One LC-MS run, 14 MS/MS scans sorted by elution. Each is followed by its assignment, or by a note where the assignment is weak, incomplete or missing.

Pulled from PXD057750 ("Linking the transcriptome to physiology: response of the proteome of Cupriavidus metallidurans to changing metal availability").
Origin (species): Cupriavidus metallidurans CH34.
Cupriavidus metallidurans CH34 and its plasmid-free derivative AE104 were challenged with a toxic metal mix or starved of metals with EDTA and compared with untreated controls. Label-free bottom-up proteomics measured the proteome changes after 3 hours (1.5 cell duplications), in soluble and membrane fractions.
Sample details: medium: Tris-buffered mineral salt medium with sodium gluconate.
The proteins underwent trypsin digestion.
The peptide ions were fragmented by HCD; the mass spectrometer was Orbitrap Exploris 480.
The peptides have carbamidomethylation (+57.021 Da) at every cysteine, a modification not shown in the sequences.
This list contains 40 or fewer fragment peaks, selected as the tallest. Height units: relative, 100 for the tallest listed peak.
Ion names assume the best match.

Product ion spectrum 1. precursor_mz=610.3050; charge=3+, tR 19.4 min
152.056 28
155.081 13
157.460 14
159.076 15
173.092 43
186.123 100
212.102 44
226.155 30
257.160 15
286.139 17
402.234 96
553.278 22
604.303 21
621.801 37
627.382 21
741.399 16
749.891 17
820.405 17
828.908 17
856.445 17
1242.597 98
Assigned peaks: none made
Putative peptide: none found

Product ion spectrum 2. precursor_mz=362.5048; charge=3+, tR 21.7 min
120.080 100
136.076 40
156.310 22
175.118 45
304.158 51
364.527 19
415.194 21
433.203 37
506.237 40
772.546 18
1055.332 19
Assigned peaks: immonium F = 120.08, immonium Y = 136.08, y1 = 175.12, y2 = 304.16, y3-H2O = 415.19, y3 = 433.20, b4 = 506.24
Putative peptide: YRGEFEER [0.90]
Mods: none | Formula: C47H68N14O16 | Theoretical neutral mass: 1084.4938 Da | Protein's organism: Cupriavidus metallidurans

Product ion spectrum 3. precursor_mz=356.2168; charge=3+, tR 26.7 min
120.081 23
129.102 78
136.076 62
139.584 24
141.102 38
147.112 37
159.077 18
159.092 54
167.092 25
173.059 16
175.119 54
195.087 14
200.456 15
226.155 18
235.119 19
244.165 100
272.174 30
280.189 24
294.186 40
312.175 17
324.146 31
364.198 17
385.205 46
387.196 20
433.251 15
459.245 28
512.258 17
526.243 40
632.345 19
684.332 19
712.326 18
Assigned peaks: none made
Putative peptide: none found

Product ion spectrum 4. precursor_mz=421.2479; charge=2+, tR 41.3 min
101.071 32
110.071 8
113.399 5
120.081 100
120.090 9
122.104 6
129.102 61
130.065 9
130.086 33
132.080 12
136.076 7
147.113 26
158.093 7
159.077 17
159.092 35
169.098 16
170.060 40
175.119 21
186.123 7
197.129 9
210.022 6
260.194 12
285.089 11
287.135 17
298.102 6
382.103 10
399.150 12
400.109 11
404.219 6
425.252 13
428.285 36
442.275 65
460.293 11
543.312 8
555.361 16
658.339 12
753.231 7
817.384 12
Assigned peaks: immonium Q = 101.07, y1-NH3 = 158.09, b2 = 159.08, y1 = 175.12, b3 = 287.14, y4-NH3 = 425.25, y4 = 442.28, y5 = 555.36
Putative peptide: TGQLPGLR [0.80]; alternatively something else [0.20]

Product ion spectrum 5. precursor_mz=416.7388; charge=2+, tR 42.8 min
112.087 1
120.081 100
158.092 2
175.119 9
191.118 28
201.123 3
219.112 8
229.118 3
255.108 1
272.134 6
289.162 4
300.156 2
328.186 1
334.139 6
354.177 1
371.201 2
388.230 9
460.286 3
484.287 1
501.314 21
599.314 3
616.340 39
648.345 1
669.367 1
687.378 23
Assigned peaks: immonium R-NH3 = 112.09, y1-NH3 = 158.09, y1 = 175.12, y6 = 648.35
Putative peptide: LAMTGAIR [0.50]; alternatively something else [0.50]
Apparently also in the isolation window: FADLVNR (2+), giving b2 = 219.11, y2 = 289.16, b3 = 334.14, y3 = 388.23, y4 = 501.31, y5 = 616.34, y6 = 687.38

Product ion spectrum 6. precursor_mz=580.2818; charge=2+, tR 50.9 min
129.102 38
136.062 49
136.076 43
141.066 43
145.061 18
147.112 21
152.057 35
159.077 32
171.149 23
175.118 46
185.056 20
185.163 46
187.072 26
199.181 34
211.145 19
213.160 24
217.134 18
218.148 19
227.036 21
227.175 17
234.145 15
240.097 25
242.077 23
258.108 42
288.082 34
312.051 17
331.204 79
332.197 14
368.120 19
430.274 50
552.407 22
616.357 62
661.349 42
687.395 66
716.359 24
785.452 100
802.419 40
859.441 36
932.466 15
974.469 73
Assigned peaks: a2 = 159.08, y1 = 175.12, b2 = 187.07, y3 = 331.20, y4 = 430.27, y5 = 616.36, y6 = 687.40, y7 = 802.42, y8 = 859.44
Putative peptide: ADNGDAWVGVR [0.90]
Mods: none | Formula: C49H74N16O17 | Theoretical neutral mass: 1158.5418 Da | Protein's organism: Cupriavidus metallidurans

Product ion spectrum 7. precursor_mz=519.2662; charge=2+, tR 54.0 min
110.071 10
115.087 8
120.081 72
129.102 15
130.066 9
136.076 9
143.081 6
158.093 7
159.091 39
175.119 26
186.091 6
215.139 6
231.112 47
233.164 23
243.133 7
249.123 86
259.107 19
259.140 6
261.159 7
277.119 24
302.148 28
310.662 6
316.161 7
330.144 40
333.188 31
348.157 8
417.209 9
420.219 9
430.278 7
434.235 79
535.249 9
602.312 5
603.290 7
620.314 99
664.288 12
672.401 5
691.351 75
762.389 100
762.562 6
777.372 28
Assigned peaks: immonium F = 120.08, y1-NH3 = 158.09, y1 = 175.12, a2 = 233.16, b2 = 261.16, y3-NH3 = 316.16, y3 = 333.19, y4 = 420.22, y5 = 535.25, y6 = 664.29, y7 = 777.37
Putative peptide: FLLEDSSAR [0.98]
Mods: none | Formula: C45H72N12O16 | Theoretical neutral mass: 1036.5189 Da | Protein's organism: Cupriavidus metallidurans
Apparently also in the isolation window: EFAAWTGTR (2+), giving b2 = 277.12, b3 = 348.16, y4 = 434.24, y5 = 620.31, y6 = 691.35, y7 = 762.39

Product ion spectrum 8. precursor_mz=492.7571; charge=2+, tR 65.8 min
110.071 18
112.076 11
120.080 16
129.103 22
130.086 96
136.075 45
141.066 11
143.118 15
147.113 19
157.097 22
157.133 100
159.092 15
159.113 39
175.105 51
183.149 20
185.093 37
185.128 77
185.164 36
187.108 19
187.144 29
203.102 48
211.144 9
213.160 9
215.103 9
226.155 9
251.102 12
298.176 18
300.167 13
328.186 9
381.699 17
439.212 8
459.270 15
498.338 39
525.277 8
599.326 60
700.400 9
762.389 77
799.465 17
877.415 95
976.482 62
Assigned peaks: none made
Putative peptide: no peptide assigned

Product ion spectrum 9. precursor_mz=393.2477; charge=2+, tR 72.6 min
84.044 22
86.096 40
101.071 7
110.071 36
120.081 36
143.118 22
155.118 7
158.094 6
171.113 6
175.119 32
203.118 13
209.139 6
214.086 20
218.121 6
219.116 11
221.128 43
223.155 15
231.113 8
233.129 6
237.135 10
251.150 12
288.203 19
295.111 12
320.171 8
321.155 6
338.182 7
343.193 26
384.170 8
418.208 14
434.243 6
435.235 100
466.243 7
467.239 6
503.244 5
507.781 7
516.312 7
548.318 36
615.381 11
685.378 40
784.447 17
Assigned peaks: immonium L/I = 86.10, a2 = 143.12, y1-NH3 = 158.09, b2 = 171.11, y1 = 175.12, y2 = 288.20, y4 = 516.31, y5 = 615.38
Putative peptide: GIVLDLR [0.45]; alternatively something else [0.55]
Apparently also in the isolation window: TFM[+15.9949]VHIPYR (3+), giving y2 = 338.18, y3 = 435.24, y4 = 548.32, y5 = 685.38, y6 = 784.45

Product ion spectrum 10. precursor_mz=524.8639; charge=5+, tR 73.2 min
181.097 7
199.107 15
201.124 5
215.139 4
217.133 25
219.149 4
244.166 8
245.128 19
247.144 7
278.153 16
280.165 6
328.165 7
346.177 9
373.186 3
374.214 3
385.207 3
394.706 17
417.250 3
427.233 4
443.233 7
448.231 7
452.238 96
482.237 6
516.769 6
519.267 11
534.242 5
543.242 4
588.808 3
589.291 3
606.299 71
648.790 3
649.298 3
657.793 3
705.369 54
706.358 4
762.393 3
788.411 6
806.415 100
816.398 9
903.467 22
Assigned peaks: a2 = 215.14, y2 = 244.17, int(GIQQ) = 427.23, b9-H2O++ = 534.24, b9++ = 543.24, y11-NH3++ = 588.81, b12-H2O++ = 648.79, b12-H2O++ iso1 = 649.30, b12++ = 657.79, y7-H2O = 705.37, y7-NH3 = 706.36, y8-H2O = 806.42
Putative peptide: ELFSHHGYNATGIQQITDHAGVPK [0.35]; alternatively something else [0.65]

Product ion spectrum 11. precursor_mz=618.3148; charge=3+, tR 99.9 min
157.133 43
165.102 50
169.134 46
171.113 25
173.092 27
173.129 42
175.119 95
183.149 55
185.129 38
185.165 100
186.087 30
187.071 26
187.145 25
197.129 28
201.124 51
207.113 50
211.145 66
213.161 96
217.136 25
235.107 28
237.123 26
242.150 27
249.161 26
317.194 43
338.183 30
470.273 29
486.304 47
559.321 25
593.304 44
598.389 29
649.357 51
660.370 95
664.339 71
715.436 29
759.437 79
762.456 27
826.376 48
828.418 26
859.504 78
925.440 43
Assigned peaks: none made
Putative peptide: unknown

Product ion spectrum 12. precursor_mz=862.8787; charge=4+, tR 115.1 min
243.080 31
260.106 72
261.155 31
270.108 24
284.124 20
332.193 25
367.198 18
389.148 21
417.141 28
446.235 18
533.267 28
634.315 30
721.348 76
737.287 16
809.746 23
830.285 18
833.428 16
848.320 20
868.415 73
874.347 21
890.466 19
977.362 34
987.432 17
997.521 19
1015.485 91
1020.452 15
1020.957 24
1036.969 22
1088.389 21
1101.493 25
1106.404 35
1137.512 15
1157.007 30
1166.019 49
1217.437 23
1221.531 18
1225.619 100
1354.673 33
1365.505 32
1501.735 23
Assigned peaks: a3 = 389.15, b3 = 417.14, y6 = 737.29, y7 = 874.35, y8 = 987.43, y16++ = 1020.45, y16++ iso1 = 1020.96, y18++ = 1137.51
Putative peptide: DDWLPDAYAQPHPEYYQQMLLHCDSAER [0.60]; alternatively something else [0.40]

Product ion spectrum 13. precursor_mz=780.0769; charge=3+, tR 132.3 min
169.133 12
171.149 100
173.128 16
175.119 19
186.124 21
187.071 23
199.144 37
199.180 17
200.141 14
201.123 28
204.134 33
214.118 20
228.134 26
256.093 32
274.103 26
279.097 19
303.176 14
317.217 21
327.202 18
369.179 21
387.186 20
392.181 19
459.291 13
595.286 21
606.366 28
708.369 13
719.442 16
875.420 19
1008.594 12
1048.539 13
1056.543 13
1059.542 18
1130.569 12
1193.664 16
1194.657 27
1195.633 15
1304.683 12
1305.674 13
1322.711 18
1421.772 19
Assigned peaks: none made
Putative peptide: unknown

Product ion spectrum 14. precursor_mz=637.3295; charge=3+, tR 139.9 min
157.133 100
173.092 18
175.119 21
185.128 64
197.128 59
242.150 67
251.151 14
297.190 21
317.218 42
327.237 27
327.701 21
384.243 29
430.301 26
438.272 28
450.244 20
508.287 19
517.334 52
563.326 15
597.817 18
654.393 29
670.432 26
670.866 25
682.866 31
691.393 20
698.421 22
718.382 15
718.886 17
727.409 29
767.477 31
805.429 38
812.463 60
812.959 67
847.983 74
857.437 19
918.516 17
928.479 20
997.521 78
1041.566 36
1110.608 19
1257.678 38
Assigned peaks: b2 = 173.09, y1 = 175.12, y3 = 450.24, y4 = 563.33, y5 = 691.39, y6 = 805.43, y7 = 918.52
Putative peptide: TAGEAGALGTYLNQLFQR [0.90]
Mods: none | Formula: C84H132N24O27 | Theoretical neutral mass: 1908.9694 Da | Protein's organism: Cupriavidus metallidurans